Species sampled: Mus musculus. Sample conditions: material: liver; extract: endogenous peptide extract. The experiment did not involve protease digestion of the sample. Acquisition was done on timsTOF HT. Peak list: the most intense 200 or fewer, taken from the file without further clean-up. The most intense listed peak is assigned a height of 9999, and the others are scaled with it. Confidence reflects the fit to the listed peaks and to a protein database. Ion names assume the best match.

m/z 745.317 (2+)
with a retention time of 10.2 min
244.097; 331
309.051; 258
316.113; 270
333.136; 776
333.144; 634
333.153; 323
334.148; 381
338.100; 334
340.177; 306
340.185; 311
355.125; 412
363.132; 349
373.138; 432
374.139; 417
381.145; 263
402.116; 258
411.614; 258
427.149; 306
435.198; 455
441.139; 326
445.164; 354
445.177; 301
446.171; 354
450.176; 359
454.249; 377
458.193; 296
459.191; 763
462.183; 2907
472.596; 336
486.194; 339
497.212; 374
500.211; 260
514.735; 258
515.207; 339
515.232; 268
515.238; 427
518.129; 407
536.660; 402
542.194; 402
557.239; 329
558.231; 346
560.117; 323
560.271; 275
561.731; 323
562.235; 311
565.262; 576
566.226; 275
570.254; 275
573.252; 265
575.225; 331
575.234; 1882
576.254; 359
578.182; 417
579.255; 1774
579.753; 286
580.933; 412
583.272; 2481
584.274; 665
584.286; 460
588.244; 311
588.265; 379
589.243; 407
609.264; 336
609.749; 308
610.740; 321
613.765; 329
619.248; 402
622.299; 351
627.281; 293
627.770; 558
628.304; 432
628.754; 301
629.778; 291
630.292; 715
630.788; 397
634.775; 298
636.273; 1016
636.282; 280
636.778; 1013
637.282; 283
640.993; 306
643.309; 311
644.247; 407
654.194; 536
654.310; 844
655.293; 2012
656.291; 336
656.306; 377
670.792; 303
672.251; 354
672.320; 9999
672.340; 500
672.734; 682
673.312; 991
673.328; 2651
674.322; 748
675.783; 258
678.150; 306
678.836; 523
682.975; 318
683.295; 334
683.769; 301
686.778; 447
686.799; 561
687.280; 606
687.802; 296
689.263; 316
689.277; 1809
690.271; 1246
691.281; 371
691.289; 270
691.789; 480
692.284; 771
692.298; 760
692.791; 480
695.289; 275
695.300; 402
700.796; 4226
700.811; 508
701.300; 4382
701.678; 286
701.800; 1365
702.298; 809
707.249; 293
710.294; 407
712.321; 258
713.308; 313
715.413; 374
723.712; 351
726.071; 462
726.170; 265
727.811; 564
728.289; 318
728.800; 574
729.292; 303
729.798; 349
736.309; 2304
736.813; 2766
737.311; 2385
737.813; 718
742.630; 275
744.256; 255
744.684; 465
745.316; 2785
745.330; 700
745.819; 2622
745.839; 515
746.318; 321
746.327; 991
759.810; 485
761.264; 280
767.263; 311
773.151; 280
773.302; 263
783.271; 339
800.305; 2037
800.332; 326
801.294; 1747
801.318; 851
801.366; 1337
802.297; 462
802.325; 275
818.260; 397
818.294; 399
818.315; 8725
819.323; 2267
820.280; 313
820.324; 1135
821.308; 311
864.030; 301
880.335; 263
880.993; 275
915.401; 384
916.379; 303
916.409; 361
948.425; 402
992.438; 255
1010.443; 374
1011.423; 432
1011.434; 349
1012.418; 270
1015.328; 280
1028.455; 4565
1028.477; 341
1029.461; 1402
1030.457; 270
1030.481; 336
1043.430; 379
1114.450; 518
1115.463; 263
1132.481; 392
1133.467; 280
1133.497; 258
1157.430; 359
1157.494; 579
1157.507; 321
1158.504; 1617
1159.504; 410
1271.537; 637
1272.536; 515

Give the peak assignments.
y3-NH3 = 316.11, y3 = 333.14, int(EPI) = 340.19, int(ENE-H2O) = 355.13, int(ENE) = 373.14, y4-NH3 = 445.16, b8^2 = 458.19, y4 = 462.18, b9^2 = 514.74, b9^2 M+1 = 515.23, b10-H2O^2 = 570.25, b5 = 575.23, b10^2 = 579.26, b10^2 M+1 = 579.75, int(PIENE) = 583.27, int(PIENE) M+1 = 584.27, y11^2 = 630.29, y11^2 M+1 = 630.79, b11^2 = 636.27, b11^2 M+1 = 636.78, b11^2 M+2 = 637.28, y6-H2O = 654.31, y6-NH3 = 655.29, y6-NH3 M+1 = 656.29, b6-NH3 = 672.25, y6 = 672.32, b6 = 689.28, b12-H2O^2 = 691.79, b12-NH3^2 = 692.28, b12-NH3^2 M+1 = 692.79, b12^2 = 700.80, b12^2 M+1 = 701.30, b12^2 M+2 = 701.80, b12^2 M+3 = 702.30, precursor-H2O^2 = 736.31, precursor-NH3^2 = 736.81, precursor-NH3^2 M+1 = 737.31, precursor-NH3^2 M+2 = 737.81, precursor^2 = 745.32, precursor^2 M+1 = 745.82, precursor^2 M+2 = 746.32, precursor^2 M+2 = 746.33, b7-H2O = 800.31, b7-NH3 = 801.29, y7 = 801.37, b7-NH3 M+1 = 802.30, b7 = 818.32, b7 M+1 = 819.32, b7 M+2 = 820.32, y8 = 915.40, y8 M+1 = 916.41, b9-H2O = 1010.44, b9-NH3 = 1011.42, b9-NH3 M+1 = 1012.42, b9 = 1028.46, b9 M+1 = 1029.46, b9 M+2 = 1030.46, y10-NH3 = 1114.45, y10-NH3 M+1 = 1115.46, b10 = 1157.49, b11 = 1271.54, b11 M+1 = 1272.54

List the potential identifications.
DDKSENEPIENEA (prob. 99%)

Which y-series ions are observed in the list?
y3, y4, y6, y7, y8 and y11.